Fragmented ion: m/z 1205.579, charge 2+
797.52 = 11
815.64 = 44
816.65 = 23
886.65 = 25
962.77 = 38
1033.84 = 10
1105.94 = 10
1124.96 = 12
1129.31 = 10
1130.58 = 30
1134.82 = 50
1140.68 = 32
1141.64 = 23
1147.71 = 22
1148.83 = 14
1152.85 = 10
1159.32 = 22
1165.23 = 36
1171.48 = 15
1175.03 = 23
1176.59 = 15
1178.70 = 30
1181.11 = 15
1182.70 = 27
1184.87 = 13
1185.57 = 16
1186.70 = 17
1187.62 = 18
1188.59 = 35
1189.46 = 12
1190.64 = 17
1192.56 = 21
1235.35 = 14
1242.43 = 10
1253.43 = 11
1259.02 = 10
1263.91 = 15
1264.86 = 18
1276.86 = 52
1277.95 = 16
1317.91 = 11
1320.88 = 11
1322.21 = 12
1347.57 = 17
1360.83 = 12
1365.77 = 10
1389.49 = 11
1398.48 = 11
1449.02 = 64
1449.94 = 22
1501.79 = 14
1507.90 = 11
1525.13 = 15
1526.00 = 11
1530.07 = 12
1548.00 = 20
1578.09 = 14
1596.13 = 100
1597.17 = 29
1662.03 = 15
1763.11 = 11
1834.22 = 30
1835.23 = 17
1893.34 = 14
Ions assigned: y_7 at 815.64; y_8 at 886.65; y_9 at 1033.84; y_11 at 1147.71; y_12 at 1276.86; y_14 at 1449.02; y_15 at 1548.00; y_16 at 1662.03; y_17 at 1763.11; y_18 at 1834.22; b_9 at 962.77; b_11 at 1134.82; b_12 at 1263.91; b_13 at 1320.88; b_16 at 1596.13; b_14-NH3 at 1360.83; b_15-NH3 at 1507.90; y_7 13C at 816.65; y_11 13C at 1148.83; y_12 13C at 1277.95; y_14 13C at 1449.94; b_16 13C at 1597.17; y_18 13C at 1835.23
Putative IDs:
1) KYGLDATNVGDEGGFAPSIQENK	high
Modifications: none
Elemental formula: C104H160N28O38
Explained intensity: 49%
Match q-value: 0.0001

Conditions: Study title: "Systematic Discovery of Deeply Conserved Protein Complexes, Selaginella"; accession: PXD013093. Sampled organism(s): Selaginella moellendorffii. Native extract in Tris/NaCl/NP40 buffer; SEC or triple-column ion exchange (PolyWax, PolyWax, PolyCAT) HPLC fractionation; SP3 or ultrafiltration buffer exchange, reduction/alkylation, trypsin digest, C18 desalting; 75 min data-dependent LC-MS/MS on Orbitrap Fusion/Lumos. Sample details: run type: fraction series; material: green tissue; extract: native protein extract, size exclusion chromatography; fraction: SEC fraction 26. The protease here was trypsin. Tandem mass spectra were obtained on Orbitrap Fusion Lumos. Fragments were measured at unit resolution, so match them within 0.5 m/z.